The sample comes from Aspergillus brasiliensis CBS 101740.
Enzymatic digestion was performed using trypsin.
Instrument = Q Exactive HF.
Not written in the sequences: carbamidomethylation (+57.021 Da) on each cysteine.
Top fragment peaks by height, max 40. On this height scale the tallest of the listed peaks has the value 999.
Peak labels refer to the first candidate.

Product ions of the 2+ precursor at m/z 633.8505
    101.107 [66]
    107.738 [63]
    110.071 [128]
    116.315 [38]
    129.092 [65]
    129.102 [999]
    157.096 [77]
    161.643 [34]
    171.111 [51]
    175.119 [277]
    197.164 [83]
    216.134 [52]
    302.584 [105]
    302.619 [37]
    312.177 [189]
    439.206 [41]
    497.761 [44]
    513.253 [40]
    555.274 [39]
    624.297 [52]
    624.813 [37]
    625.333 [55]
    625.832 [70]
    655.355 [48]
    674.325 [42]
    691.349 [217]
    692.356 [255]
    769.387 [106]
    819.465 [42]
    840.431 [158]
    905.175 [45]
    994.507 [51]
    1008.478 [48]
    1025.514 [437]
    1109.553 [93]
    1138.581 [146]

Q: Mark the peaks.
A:
m/z 101.107: a1
m/z 110.071: H immonium
m/z 175.119: y1
m/z 312.177: y2
m/z 513.253: y9++
m/z 625.333: parent-NH3++
m/z 625.832: parent-NH3++ isotope
m/z 655.355: y5
m/z 769.387: y6
m/z 840.431: y7
m/z 1008.478: y9-NH3
m/z 1025.514: y9
m/z 1138.581: y10

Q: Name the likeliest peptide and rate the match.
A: KIGQANTLEHR - 0.99

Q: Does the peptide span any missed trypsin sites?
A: Uncut after K1; total 1.

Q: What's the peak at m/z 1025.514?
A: That peak, m/z 1025.514, is y9: the last 9 residues (GQANTLEHR), charge 1+.

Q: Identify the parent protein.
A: Inorganic pyrophosphatase (ASPBRDRAFT_117387, A0A1L9UVQ2), residues 7 to 17.

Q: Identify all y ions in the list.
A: y1, y2, y5, y6, y7, y9 and y10.